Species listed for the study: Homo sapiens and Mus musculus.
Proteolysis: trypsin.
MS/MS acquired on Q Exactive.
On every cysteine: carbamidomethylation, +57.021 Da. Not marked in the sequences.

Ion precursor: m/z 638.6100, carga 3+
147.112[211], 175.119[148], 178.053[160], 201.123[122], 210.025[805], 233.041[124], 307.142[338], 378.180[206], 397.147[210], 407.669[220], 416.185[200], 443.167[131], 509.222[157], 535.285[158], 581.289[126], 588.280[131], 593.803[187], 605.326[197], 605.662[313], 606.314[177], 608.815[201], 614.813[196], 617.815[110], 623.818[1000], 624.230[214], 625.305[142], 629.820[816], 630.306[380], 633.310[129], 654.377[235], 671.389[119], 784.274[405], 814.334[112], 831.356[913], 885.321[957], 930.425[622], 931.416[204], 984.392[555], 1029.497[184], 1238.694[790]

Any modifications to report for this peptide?
No modification to report.

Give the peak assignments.
y7	885.321
b8	831.356
b9	930.425
y8	984.392
y6	784.274
y2	307.142
b8-NH3++	407.669
y1	147.112
y3	378.180
b8++	416.185
b10	1029.497
y4	509.222
y7++	443.167
b6	588.280
int. VT	201.123
b8-NH3	814.334

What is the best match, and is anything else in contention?
KGSSNNQDVVTCDMACK
Posterior probability: 0.99